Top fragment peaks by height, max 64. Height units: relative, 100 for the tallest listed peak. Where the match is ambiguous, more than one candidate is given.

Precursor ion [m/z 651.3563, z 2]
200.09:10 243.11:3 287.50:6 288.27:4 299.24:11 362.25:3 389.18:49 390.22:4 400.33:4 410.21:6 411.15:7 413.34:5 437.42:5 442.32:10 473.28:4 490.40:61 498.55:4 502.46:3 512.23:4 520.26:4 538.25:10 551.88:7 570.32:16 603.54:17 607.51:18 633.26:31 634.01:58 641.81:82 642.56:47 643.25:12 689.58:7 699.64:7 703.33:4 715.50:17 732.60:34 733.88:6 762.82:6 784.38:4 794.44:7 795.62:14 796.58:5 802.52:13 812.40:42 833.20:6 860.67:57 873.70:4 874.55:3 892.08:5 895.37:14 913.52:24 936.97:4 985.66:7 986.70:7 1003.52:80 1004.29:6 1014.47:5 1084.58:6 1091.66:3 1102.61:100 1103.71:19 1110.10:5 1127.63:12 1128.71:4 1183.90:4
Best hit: AQVE[+14.0157]QELTTLR [high]
Elemental formula: C55H96N16O20; Precursor error: -0.5 ppm; Intensity explained: 62%; Protein: Plectin (PLEC, Q15149); Location: 2319-2329; Stretches of unproven order: A1-Q2
What each peak is: [(200.09, "b2"), (299.24, "b3"), (389.18, "y3"), (390.22, "y3+i"), (442.32, "b4"), (473.28, "y4-NH3"), (490.40, "y4"), (502.46, "y8²⁺"), (551.88, "y9²⁺"), (570.32, "b5"), (603.54, "y5"), (643.25, "p-NH3²⁺"), (715.50, "y6-NH3"), (732.60, "y6"), (794.44, "b7-H2O"), (795.62, "b7-NH3"), (796.58, "b7-NH3+i"), (812.40, "b7"), (860.67, "y7"), (895.37, "b8-H2O"), (913.52, "b8"), (985.66, "y8-H2O"), (1003.52, "y8"), (1014.47, "b9"), (1084.58, "y9-H2O"), (1102.61, "y9"), (1103.71, "y9+i"), (1127.63, "b10"), (1128.71, "b10+i")]

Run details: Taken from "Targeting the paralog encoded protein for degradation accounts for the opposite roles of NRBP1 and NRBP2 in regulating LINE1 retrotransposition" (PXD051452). Taxon: Homo sapiens. Conditions of this sample: strain: MCF-7; material: cells; extract: immunoprecipitate, in-gel trypsin digest. The peptides result from digestion with trypsin. Fragment m/z values are accurate only to about 0.5.